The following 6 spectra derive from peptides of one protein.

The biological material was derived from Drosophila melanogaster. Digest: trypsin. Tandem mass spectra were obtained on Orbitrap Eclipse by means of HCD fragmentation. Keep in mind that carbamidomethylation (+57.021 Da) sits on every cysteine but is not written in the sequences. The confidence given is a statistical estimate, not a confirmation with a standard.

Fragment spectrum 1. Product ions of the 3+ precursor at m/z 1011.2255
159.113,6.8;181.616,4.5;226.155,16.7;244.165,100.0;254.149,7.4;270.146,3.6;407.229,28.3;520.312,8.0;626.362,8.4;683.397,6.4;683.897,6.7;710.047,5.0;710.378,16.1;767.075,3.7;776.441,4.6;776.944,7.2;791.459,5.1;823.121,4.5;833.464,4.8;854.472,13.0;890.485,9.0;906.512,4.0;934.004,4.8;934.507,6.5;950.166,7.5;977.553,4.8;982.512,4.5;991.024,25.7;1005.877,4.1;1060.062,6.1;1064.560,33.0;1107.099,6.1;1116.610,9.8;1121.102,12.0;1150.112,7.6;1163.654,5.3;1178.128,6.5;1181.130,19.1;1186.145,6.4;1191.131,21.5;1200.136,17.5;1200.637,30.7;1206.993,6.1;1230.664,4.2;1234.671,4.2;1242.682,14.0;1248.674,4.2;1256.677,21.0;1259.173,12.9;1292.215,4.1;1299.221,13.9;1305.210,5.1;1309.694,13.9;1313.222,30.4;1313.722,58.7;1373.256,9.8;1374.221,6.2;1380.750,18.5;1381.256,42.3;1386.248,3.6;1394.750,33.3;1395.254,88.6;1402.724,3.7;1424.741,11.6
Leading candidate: LLQRDVEIRLESVNNSNFIGTILYPK (confidence 0.99)
Explained peaks:
| m/z | ion |
|---|---|
| 244.165 | y(2) |
| 1395.254 | b(24)(2+) iso1 |
| 1313.722 | b(23)(2+) iso1 |
| 1394.750 | b(24)(2+) |
| 1064.560 | b(18)(2+) |
| 1200.637 | b(21)(2+) iso1 |
| 1313.222 | b(23)(2+) |
| 407.229 | y(3) |
| 991.024 | b(17)(2+) |
| 1191.131 | b(21)-18(2+) |
| 1256.677 | b(22)(2+) |
| 1200.136 | b(21)(2+) |
| 226.155 | y(2)-18 |
| 854.472 | b(7) |
| 1121.102 | b(19)(2+) |
| 890.485 | b(15)(2+) |
| 626.362 | b(5) |
| 520.312 | y(4) |
| 776.944 | b(13)(2+) iso1 |
| 683.897 | b(11)(2+) iso1 |
| 934.507 | b(16)(2+) iso1 |
| 683.397 | b(11)(2+) |
| 791.459 | y(7) |
| 934.004 | b(16)(2+) |
| 833.464 | b(14)(2+) |
| 776.441 | b(13)(2+) |
| 982.512 | b(17)-17(2+) |
| 1234.671 | y(11)-18 |
| 1386.248 | b(24)-17(2+) |

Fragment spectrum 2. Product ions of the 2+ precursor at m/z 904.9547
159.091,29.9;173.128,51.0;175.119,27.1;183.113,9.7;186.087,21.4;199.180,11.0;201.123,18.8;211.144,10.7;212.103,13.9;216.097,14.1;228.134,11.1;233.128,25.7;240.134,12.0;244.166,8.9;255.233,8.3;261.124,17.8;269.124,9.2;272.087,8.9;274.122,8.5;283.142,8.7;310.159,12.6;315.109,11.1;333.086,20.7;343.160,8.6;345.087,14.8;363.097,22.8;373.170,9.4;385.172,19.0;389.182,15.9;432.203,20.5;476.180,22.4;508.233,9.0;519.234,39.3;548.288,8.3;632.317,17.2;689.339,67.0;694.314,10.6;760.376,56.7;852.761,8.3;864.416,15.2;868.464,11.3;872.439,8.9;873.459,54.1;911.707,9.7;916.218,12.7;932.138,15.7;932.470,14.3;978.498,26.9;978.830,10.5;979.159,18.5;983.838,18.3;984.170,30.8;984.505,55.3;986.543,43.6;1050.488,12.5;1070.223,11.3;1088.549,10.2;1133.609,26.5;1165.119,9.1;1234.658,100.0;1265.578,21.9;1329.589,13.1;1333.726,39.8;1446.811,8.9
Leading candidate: DSCLVTFLLAGISCPR (confidence 0.99)
Explained peaks:
| m/z | ion |
|---|---|
| 1234.658 | y(11) |
| 689.339 | y(6) |
| 760.376 | y(7) |
| 873.459 | y(8) |
| 173.128 | internal-VT-28 |
| 986.543 | y(9) |
| 1333.726 | y(12) |
| 519.234 | y(4) |
| 175.119 | y(1) |
| 1133.609 | y(10) |
| 363.097 | b(3) |
| 476.180 | b(4) |
| 432.203 | y(3) |
| 201.123 | internal-VT |
| 632.317 | y(5) |
| 345.087 | b(3)-18 |
| 183.113 | internal-VT-18 |
| 1446.811 | y(13) |
| 274.122 | internal-CL |

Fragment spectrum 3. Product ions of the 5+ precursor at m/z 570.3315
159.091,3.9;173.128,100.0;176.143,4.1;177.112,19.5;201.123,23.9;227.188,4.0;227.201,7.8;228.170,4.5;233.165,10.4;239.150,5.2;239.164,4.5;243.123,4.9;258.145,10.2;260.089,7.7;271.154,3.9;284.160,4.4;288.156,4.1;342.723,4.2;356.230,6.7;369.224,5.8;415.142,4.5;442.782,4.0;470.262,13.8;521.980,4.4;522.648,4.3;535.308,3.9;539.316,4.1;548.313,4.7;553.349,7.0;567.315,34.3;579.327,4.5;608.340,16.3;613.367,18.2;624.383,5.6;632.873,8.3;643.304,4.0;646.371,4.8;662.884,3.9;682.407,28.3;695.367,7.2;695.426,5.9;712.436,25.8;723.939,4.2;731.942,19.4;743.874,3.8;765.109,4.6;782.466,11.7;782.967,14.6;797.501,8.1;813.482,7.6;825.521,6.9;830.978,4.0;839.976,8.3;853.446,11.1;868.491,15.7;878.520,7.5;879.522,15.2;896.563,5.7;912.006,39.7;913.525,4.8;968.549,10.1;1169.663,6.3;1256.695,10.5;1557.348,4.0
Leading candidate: SLSGIVKQVLSGDTVVIRATKGAPPPEK (confidence 0.99)
Explained peaks:
| m/z | ion |
|---|---|
| 173.128 | a(2) |
| 912.006 | y(18)(2+) |
| 567.315 | y(5) |
| 682.407 | y(13)(2+) |
| 201.123 | b(2) |
| 731.942 | y(14)(2+) |
| 608.340 | y(18)(3+) |
| 868.491 | y(17)(2+) |
| 782.967 | y(15)(2+) iso1 |
| 470.262 | y(4) |
| 782.466 | y(15)(2+) |
| 258.145 | y(2)-18 |
| 968.549 | y(19)(2+) |
| 632.873 | y(12)(2+) |
| 839.976 | y(16)(2+) |
| 260.089 | internal-SGD |
| 813.482 | b(8) |
| 695.367 | y(7) |
| 356.230 | internal-VKQ |
| 579.327 | y(17)(3+) |
| 228.170 | internal-VK |
| 521.980 | y(15)(3+) |
| 284.160 | y(5)(2+) |
| 288.156 | b(3) |
| 539.316 | b(6)-18 |
| 830.978 | y(16)-18(2+) |

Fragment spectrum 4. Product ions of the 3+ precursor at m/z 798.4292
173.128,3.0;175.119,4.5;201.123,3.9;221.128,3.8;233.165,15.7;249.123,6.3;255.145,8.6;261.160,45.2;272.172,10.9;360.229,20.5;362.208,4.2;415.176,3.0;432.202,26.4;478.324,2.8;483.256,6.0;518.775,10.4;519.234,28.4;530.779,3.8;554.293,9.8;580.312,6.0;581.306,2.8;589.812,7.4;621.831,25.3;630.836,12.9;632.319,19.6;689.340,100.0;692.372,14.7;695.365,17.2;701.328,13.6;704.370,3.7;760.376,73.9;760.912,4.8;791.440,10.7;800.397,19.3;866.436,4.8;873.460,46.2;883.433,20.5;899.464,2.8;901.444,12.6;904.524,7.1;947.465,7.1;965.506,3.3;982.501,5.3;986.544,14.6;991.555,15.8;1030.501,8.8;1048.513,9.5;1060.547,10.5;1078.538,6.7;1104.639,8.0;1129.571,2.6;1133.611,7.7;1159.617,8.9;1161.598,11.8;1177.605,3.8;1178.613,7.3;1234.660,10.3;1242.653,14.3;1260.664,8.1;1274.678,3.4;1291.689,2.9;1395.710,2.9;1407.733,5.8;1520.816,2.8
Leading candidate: IFVPKDSCLVTFLLAGISCPR (confidence 0.99)
Explained peaks:
| m/z | ion |
|---|---|
| 689.340 | y(6) |
| 760.376 | y(7) |
| 873.460 | y(8) |
| 261.160 | b(2) |
| 519.234 | y(4) |
| 432.202 | y(3) |
| 621.831 | b(11)-18(2+) |
| 360.229 | b(3) |
| 632.319 | y(5) |
| 695.365 | b(12)-18(2+) |
| 233.165 | a(2) |
| 986.544 | y(9) |
| 1242.653 | b(11)-18 |
| 701.328 | internal-PKDSCL |
| 630.836 | b(11)(2+) |
| 272.172 | y(2) |
| 1060.547 | b(9) |
| 1234.660 | y(11) |
| 1159.617 | b(10) |
| 255.145 | y(2)-17 |
| 1260.664 | b(11) |
| 1133.611 | y(10) |
| 947.465 | b(8) |
| 249.123 | internal-TF |
| 580.312 | b(10)(2+) |
| 1407.733 | b(12) |
| 760.912 | b(13)(2+) |
| 175.119 | y(1) |
| 362.208 | internal-TFL |
| 201.123 | internal-VT |
| 530.779 | b(9)(2+) |
| 221.128 | internal-TF-28 |
| 704.370 | b(12)(2+) |
| 415.176 | y(3)-17 |
| 173.128 | internal-VT-28 |
| 1520.816 | b(13) |
Likely interfering peptide: EIHSTGAGLVAAALISIVPGYISR, 3+, precursor 799.12. Ions: y(6) 692.372, y(7) 791.440, b(9) 866.436, y(8) 904.524, b(10) 965.506, y(9) 991.555, y(10) 1104.639, b(13) 1178.613

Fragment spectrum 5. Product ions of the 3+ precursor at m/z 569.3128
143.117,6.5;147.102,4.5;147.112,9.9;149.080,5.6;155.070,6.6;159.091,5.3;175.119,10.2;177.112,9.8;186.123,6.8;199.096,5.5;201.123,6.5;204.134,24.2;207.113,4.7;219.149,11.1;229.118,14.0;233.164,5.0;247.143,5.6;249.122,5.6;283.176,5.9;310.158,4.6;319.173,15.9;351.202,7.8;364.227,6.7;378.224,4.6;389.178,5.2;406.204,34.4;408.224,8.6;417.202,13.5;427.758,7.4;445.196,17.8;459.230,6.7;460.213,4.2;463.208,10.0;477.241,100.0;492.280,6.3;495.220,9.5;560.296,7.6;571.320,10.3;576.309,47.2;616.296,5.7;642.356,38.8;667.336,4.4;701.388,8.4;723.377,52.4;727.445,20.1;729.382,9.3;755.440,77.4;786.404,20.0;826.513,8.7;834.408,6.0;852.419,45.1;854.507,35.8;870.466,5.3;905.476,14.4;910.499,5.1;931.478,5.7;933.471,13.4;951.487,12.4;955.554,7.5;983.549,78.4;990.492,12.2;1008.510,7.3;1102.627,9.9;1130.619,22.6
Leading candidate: ALRTEAIVEFVASGSR (confidence 0.99)
Explained peaks:
| m/z | ion |
|---|---|
| 477.241 | y(5) |
| 983.549 | b(9) |
| 755.440 | b(7) |
| 723.377 | y(7) |
| 576.309 | y(6) |
| 852.419 | y(8) |
| 642.356 | b(6) |
| 854.507 | b(8) |
| 406.204 | y(4) |
| 1130.619 | b(10) |
| 727.445 | a(7) |
| 319.173 | y(3) |
| 229.118 | internal-VE |
| 933.471 | y(9)-18 |
| 951.487 | y(9) |
| 219.149 | internal-FV-28 |
| 571.320 | b(5) |
| 175.119 | y(1) |
| 1102.627 | a(10) |
| 826.513 | a(8) |
| 955.554 | a(9) |
| 427.758 | b(8)(2+) |
| 459.230 | y(5)-18 |
| 201.123 | internal-VE-28 |
| 492.280 | b(9)(2+) |
| 834.408 | y(8)-18 |
| 247.143 | internal-FV |
| 389.178 | y(4)-17 |
| 378.224 | b(7)(2+) |
| 460.213 | y(5)-17 |
Likely interfering peptide: RWWSIGFGK, 2+, precursor 568.80. Ions: y(1) 147.112, y(2) 204.134, y(3) 351.202, y(4) 408.224, b(4) 616.296, b(5) 729.382, b(6) 786.404, b(8) 990.492

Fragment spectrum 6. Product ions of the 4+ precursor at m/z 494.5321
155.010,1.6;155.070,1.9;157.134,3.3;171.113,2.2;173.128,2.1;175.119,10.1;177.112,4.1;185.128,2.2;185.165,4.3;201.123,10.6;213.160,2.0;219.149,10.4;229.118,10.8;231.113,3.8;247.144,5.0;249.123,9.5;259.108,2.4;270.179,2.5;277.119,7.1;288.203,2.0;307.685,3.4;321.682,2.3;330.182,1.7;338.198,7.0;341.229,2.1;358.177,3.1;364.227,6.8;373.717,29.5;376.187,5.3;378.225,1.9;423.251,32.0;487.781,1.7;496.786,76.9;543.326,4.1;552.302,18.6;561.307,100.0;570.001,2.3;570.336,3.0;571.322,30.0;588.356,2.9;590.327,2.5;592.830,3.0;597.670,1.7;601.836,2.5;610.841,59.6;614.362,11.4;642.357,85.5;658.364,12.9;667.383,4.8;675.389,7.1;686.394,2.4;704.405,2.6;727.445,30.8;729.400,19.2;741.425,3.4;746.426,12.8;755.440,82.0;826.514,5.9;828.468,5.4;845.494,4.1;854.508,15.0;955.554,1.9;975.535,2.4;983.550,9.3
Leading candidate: ALRTEAIVEFVASGSRLR (confidence 0.99)
Explained peaks:
| m/z | ion |
|---|---|
| 561.307 | y(10)(2+) |
| 642.357 | b(6) |
| 755.440 | b(7) |
| 496.786 | y(9)(2+) |
| 610.841 | y(11)(2+) |
| 423.251 | y(8)(2+) |
| 727.445 | a(7) |
| 571.322 | b(5) |
| 373.717 | y(7)(2+) |
| 729.400 | y(7)-17 |
| 552.302 | y(10)-18(2+) |
| 854.508 | b(8) |
| 658.364 | y(6)-17 |
| 746.426 | y(7) |
| 614.362 | a(6) |
| 229.118 | internal-VE |
| 201.123 | internal-VE-28 |
| 219.149 | internal-FV-28 |
| 175.119 | y(1) |
| 249.123 | internal-EF-28 |
| 983.550 | b(9) |
| 277.119 | internal-EF |
| 675.389 | y(6) |
| 338.198 | y(6)(2+) |
| 826.514 | a(8) |
| 828.468 | y(8)-17 |
| 376.187 | internal-VEF |
| 247.144 | internal-FV |
| 667.383 | y(12)(2+) |
| 185.165 | internal-IV-28 |
| 543.326 | a(5) |
| 845.494 | y(8) |
| 157.134 | a(2) |
| 358.177 | internal-VEF-18 |
| 588.356 | y(5) |
| 601.836 | y(11)-18(2+) |
| 259.108 | internal-EF-18 |
| 975.535 | y(9)-17 |
| 321.682 | b(6)(2+) |
| 171.113 | internal-VA |
| 185.128 | b(2) |
| 341.229 | b(3) |
| 213.160 | internal-IV |
| 288.203 | y(2) |
| 955.554 | a(9) |
| 378.225 | b(7)(2+) |
| 487.781 | y(9)-18(2+) |
| 597.670 | y(16)(3+) |

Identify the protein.
Staphylococcal nuclease domain-containing protein 1 (Tudor-SN, Q9W0S7).

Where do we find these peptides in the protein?
SLSGIVKQVLSGDTVVIRATKGAPPPEK (24-51), LLQRDVEIRLESVNNSNFIGTILYPK (261-286), ALRTEAIVEFVASGSR (534-549), ALRTEAIVEFVASGSRLR (534-551), IFVPKDSCLVTFLLAGISCPR (552-572), DSCLVTFLLAGISCPR (557-572).

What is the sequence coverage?
They cover 10% of the protein, 93 of its 926 residues.